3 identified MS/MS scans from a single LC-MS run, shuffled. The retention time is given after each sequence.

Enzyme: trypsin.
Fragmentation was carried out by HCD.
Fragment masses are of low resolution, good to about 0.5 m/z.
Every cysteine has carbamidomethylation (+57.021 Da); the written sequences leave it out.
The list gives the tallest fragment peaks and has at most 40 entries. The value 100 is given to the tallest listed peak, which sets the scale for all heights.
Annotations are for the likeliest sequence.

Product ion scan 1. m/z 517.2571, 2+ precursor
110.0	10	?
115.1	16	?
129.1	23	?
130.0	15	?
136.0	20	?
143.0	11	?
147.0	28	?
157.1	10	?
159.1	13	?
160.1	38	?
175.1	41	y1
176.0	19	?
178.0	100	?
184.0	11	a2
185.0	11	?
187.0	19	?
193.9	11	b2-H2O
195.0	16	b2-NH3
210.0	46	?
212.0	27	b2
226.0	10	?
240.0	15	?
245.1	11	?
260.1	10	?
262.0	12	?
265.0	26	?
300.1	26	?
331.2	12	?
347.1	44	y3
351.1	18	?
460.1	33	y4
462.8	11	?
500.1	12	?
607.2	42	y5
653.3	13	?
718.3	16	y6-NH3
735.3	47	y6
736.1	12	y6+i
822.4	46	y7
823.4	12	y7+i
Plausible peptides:
* NPSQFLGDR: 0.99
RT (min): 34.3

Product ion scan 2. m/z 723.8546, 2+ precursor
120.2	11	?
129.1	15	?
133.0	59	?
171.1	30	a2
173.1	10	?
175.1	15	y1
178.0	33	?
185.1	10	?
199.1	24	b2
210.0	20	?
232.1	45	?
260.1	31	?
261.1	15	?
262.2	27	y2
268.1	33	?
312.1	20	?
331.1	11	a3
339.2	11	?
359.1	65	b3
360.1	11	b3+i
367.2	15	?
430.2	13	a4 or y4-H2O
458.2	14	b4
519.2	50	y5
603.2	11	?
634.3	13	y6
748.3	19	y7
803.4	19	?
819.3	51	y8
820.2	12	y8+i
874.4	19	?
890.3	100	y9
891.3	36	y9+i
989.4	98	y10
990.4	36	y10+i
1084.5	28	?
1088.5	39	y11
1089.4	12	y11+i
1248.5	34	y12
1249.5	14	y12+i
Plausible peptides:
* VVCVVAANDAGESR: 0.99
RT (min): 31.3

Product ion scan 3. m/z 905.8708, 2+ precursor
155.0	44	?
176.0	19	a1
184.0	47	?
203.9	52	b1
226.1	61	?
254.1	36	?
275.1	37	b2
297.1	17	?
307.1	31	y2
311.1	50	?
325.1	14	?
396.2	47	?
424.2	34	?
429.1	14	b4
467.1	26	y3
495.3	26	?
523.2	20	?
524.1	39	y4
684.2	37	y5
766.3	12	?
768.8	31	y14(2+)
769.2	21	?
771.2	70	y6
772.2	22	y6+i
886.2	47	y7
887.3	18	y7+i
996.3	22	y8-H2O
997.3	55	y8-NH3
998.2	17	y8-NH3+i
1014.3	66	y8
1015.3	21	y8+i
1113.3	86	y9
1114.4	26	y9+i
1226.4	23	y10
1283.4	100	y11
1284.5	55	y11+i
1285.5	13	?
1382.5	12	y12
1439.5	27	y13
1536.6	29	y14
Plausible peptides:
* [Carbamyl]-CAPGVGLVQDSCGCCK: 0.85
RT (min): 45.4